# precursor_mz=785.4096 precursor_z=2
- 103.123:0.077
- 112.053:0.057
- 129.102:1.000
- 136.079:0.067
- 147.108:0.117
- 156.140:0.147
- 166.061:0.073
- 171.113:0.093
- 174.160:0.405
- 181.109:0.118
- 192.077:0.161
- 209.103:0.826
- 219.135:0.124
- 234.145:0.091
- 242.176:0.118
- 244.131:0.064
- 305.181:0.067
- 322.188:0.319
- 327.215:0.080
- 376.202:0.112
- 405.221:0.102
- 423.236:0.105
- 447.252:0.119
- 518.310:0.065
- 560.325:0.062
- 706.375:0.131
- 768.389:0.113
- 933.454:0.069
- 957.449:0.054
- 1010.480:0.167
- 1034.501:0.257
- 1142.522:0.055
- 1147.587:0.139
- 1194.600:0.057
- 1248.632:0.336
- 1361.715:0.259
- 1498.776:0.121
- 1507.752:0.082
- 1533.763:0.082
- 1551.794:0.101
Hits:
#1 AHLTITDEEIAAASK (secure)
Explained intensity: 64%
Backbone bonds with an ion: 11 of 14
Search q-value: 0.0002
Order not shown by the fragments: D7-E9, S14-K15
Ion assignments: 234.145 -> y2; 305.181 -> y3; 447.252 -> y5; 933.454 -> y9; 1034.501 -> y10; 1147.587 -> y11; 1248.632 -> y12; 1361.715 -> y13; 1498.776 -> y14; 209.103 -> b2; 322.188 -> b3; 423.236 -> b4; 1010.480 -> b9; 1194.600 -> b11; 129.102 -> y1-H2O; 405.221 -> b4-H2O; 518.310 -> b5-H2O; 181.109 -> a2

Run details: Enzyme used for proteolysis: trypsin.